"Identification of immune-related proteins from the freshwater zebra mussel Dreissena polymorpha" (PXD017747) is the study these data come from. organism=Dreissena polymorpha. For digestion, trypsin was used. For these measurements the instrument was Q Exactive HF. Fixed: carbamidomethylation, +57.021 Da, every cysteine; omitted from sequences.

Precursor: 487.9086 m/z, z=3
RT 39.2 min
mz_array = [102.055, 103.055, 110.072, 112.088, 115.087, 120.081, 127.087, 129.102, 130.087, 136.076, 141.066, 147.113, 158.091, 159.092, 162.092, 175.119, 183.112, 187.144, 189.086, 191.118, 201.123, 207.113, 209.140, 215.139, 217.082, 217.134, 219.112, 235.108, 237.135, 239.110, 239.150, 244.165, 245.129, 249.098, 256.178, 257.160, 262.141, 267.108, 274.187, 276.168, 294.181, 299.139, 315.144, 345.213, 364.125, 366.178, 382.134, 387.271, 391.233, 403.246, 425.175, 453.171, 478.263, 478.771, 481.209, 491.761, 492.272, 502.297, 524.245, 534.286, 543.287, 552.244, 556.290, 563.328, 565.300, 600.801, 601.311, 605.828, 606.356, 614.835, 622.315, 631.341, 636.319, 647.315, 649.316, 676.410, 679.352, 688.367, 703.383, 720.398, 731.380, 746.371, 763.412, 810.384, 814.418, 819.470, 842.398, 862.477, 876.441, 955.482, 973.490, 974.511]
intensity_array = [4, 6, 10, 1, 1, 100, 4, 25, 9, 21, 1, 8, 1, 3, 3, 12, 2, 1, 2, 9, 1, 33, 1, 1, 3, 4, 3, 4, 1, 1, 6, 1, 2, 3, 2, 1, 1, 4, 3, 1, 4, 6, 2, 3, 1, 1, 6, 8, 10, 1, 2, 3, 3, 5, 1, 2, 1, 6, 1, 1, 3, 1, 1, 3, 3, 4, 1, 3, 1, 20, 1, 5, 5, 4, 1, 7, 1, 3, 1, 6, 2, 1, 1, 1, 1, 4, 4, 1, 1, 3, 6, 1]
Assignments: none
Best hit: unassigned
Measured neutral mass: 1460.704 Da